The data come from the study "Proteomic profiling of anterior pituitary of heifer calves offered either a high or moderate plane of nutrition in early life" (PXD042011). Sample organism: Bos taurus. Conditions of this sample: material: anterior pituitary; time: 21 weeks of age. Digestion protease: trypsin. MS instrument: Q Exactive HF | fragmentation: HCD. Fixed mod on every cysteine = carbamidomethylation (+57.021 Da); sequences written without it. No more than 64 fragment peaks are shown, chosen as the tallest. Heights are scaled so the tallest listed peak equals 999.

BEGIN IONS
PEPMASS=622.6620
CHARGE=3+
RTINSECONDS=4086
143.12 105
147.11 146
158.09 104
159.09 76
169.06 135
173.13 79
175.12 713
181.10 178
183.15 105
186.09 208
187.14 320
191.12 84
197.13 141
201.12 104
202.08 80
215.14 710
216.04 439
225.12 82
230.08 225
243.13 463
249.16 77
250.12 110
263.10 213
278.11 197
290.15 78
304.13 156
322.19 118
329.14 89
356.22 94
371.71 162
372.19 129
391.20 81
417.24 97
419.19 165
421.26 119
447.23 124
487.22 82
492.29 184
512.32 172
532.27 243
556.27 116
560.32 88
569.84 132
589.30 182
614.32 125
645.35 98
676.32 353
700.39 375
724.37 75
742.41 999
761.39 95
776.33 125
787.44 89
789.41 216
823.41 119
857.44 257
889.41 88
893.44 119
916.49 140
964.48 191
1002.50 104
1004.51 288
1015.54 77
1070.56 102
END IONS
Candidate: ERNPPLADALLSGDLER, probability 0.99
Elemental formula: C79H132N24O28; Calculated mass: 1864.9643 Da; Intensity explained: 22%; Cleavages seen: 8 of 16; From protein: DNA damage inducible 1 homolog 2 (DDI2, G3MYQ6); Taxon: Bos taurus; Observed mass: 1864.964 Da
Identified fragments: 158.09: y1-17; 175.12: y1; 417.24: y3; 447.23: b8^2; 532.27: y4; 589.30: y5; 676.32: y6; 761.39: b7-17; 789.41: y7; 893.44: b8; 964.48: b9; 1070.56: y10-18